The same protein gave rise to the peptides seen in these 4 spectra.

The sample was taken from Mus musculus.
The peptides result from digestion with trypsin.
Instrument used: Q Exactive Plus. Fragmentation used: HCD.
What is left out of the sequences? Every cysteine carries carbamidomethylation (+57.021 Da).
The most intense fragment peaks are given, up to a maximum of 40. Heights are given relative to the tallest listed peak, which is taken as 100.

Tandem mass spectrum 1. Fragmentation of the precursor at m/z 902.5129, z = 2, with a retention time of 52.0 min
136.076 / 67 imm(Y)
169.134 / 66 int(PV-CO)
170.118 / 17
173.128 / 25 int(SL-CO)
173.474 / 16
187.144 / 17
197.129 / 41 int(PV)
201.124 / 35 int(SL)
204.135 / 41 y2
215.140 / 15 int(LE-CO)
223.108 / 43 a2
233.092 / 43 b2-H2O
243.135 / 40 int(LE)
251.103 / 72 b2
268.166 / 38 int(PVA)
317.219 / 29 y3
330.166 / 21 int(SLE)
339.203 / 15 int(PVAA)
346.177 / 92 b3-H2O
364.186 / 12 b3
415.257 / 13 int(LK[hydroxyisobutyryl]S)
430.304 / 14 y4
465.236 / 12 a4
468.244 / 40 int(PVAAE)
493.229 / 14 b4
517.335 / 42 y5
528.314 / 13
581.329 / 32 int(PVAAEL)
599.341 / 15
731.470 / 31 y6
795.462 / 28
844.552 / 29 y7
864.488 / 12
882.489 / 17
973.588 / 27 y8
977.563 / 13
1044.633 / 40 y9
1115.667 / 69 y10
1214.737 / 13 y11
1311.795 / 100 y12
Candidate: YSLEPVAAELK[hydroxyisobutyryl]SLLGK - 0.90

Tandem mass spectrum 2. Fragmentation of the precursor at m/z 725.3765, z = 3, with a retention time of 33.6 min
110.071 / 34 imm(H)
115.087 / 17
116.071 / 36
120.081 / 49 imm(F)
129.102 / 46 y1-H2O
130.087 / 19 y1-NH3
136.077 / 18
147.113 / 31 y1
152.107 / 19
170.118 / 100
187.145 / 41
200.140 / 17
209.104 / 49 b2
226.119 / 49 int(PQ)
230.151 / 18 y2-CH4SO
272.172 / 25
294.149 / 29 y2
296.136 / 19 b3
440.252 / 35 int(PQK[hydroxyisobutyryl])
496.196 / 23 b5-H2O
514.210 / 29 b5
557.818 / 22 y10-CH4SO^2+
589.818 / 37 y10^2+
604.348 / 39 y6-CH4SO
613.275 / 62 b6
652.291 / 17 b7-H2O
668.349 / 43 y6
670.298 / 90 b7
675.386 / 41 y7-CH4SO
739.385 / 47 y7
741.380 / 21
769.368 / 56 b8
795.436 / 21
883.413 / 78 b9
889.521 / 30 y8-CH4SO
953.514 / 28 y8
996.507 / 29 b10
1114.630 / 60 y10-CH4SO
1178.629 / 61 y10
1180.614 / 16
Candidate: AHSSMVGVNLPQK[hydroxyisobutyryl]AGGFLM[Oxidation]K - 0.90

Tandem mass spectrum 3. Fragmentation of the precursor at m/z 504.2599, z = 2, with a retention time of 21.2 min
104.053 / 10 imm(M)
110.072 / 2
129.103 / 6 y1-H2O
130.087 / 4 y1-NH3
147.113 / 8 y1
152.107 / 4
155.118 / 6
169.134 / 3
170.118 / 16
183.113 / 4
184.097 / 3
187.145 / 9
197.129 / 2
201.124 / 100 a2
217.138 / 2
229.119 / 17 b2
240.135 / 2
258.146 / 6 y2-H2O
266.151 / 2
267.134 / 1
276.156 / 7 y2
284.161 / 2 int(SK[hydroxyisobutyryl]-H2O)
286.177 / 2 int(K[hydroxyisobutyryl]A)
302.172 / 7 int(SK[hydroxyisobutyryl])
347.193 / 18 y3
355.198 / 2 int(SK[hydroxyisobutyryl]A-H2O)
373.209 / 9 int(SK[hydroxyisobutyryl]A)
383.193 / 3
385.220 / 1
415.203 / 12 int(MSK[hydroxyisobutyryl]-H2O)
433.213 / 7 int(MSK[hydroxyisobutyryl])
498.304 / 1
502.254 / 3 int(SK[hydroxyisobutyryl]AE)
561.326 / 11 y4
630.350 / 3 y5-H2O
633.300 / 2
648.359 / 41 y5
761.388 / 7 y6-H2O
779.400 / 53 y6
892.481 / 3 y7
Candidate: DLMSK[hydroxyisobutyryl]AEK - 0.90

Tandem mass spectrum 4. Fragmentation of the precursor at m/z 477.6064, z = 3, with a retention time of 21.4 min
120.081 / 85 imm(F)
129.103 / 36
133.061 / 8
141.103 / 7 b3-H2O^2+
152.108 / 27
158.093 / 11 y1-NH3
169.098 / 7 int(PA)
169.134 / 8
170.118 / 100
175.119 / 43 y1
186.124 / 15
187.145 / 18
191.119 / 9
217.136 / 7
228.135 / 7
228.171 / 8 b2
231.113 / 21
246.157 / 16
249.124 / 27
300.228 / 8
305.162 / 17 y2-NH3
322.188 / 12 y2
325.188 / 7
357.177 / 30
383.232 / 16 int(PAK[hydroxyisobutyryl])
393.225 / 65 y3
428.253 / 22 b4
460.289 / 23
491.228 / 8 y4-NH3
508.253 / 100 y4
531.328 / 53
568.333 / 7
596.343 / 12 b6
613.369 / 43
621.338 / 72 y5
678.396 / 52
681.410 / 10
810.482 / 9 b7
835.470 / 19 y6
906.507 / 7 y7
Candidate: VKAEPAK[hydroxyisobutyryl]IDAFR - 0.90

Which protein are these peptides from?
Phosphoglycerate kinase 1 (Pgk1, P09411).

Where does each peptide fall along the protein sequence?
YSLEPVAAELKSLLGK (76-91), VKAEPAKIDAFR (140-151), AHSSMVGVNLPQKAGGFLMK (172-191), DLMSKAEK (268-275).

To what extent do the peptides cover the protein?
That is 56 of 417 residues, so 13%.